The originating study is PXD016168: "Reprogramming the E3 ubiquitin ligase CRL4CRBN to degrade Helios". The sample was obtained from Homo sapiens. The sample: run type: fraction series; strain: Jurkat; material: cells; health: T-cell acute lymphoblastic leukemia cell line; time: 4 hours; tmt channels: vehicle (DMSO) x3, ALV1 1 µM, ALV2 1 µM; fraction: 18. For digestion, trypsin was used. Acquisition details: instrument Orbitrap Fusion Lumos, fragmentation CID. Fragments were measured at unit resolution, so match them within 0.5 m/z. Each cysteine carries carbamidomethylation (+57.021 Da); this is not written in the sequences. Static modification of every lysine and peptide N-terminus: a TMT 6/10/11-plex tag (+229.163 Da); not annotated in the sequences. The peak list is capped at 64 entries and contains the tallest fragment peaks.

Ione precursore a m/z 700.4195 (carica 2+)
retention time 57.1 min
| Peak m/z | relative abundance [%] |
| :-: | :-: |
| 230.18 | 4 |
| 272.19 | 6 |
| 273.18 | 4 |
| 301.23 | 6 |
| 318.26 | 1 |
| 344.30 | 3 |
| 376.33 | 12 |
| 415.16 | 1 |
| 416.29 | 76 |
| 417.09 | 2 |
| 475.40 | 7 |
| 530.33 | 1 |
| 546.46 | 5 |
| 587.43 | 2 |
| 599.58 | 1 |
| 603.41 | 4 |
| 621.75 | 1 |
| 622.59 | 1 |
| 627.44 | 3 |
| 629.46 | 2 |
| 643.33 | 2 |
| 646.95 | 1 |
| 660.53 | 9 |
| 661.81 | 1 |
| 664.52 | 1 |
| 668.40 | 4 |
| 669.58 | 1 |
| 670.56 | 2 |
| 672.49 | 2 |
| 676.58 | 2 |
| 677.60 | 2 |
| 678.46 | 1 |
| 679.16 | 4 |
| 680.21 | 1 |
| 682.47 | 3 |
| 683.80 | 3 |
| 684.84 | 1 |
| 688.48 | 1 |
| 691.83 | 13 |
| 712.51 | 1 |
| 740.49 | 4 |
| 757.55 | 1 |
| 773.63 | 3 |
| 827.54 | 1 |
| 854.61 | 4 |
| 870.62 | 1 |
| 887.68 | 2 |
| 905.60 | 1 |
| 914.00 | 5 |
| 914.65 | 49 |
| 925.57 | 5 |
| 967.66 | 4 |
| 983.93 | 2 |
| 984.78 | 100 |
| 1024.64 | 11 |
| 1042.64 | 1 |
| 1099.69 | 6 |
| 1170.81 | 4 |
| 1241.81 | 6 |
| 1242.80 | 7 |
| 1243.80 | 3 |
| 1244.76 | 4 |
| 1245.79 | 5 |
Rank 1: ADPNLNAVK, near certain
Calculated monoisotopic mass: 1398.8237 Da
Mass error: +0.6 ppm
Explained intensity: 63%
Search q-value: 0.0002
Species: Homo sapiens
Precursor neutral mass: 1398.824 Da
Order not shown by the fragments: P3-N4
Identified fragments:
mz,ion
301.23,b1
376.33,y1
416.29,b2
417.09,b2 13C
475.40,y2
546.46,y3
627.44,b4
660.53,y4
691.83,p-H2O 2+
740.49,b5
773.63,y5
854.61,b6
925.57,b7
967.66,y7-NH3
984.78,y7
1024.64,b8
1099.69,y8